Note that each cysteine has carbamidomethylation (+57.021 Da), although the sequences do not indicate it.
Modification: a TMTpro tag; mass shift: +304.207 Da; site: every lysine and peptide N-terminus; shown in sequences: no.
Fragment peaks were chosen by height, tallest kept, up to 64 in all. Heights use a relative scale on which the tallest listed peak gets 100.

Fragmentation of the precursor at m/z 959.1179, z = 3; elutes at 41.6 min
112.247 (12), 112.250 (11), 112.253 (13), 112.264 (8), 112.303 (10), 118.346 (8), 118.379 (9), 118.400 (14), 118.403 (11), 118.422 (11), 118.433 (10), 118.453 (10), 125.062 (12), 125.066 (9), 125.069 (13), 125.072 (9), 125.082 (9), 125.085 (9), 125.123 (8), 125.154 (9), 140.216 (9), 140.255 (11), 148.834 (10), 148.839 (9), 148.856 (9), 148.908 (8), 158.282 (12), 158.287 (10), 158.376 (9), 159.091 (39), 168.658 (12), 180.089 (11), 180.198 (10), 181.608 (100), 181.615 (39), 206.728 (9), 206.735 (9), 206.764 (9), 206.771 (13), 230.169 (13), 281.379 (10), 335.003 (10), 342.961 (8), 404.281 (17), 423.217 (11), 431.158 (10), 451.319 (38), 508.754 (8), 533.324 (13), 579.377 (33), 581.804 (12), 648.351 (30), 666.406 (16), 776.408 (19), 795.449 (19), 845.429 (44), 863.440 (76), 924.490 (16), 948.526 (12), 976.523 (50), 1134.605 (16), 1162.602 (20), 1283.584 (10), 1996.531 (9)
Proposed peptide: VEDQSIWPSMDDDEEESGAK
Confidence in the match: 99%
Theoretical neutral mass: 2874.3362 Da
Bonds covered: 13 of 19
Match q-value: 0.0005
From protein: Transmembrane protein 115 (TMEM115, Q12893)
Protein positions: 298-317
Precursor neutral mass: 2874.332 Da
Residues the ladder does not order: P8-D11, D12-E14, G18-A19
Annotated peaks: immonium W = 159.091; b1 = 404.281; internal-PSMD = 431.158; y1 = 451.319; b2 = 533.324; y3 = 579.377; b3 = 648.351; y4 = 666.406; b4 = 776.408; y5 = 795.449; b5-H2O = 845.429; b5 = 863.440; y6 = 924.490; a6 = 948.526; b6 = 976.523; a7 = 1134.605; b7 = 1162.602; y9 = 1283.584

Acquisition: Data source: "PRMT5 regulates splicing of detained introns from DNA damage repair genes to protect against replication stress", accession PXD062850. This sample is of Homo sapiens origin. Conditions of this sample: material: Merkel cell carcinoma cells. The digesting enzyme was trypsin. Instrument: Orbitrap Eclipse (fragmentation by HCD).